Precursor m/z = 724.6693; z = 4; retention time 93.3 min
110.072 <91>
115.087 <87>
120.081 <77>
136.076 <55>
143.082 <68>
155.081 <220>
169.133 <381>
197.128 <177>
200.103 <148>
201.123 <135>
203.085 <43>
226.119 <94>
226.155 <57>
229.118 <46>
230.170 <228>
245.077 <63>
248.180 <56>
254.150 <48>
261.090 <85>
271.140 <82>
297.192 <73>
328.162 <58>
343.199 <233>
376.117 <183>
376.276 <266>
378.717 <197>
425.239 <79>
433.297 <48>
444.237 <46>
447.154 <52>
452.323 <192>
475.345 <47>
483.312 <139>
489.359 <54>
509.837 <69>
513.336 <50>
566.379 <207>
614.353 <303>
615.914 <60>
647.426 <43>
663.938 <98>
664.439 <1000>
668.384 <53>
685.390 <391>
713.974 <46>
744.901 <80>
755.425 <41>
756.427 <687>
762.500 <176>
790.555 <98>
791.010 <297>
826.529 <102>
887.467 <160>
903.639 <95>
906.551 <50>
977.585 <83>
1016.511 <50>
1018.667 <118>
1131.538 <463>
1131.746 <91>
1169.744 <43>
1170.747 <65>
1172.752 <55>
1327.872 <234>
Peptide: [+229.1629]-GPVMAAMEDLAGPVPVLDLGK[+229.1629]K[+229.1629]
Assignment confidence: 99%
Modified residues: a TMT 6/10/11-plex tag on the N-terminus, a TMT 6/10/11-plex tag on K21 and a TMT 6/10/11-plex tag on K22 | Formula: C122[13C]12H226N27[15N]3O35S2 | Calculated monoisotopic mass: 2894.6582 Da | Error: -3.5 ppm | Matched intensity: 78% | Bonds covered: 18 of 21 | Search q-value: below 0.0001 | Organism: Equus caballus | Order taken from the database: G1-V3, G20-K21
Peak labels: int AA-28 (115.087) | int AA (143.082) | int GP (155.081) | int PV-28 (169.133) | int PV (197.128) | int DL-28 (201.123) | int MA (203.085) | int AGP (226.119) | int DL (229.118) | tag ion (230.170) | int ED (245.077) | int GPV (254.150) | int ME (261.090) | int MED (376.117) | y1 (376.276) | int PVLD (425.239) | int AMED (447.154) | y4^2 (452.323) | b3 (483.312) | y5^2 (509.837) | y6^2 (566.379) | b4 (614.353) | y7^2 (615.914) | y8^2 (664.439) | b5 (685.390) | y9^2 (713.974) | b6 (756.427) | y10^2 (762.500) | y3 (790.555) | y11^2 (791.010) | y12^2 (826.529) | b7 (887.467) | y4 (903.639) | b8 (1016.511) | y5 (1018.667) | b9 (1131.538) | y6 (1131.746) | y8 (1327.872)

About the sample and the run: organism=Equus caballus. Recorded for this sample: strain: Warmblood; material: gluteus medius muscle; mixed groups: myofibrillar myopathy and control horses in one TMT10 set; extract: RIPA buffer protein extract, tryptic peptides. Digestion of the proteins employed trypsin. The data come from Q Exactive HF.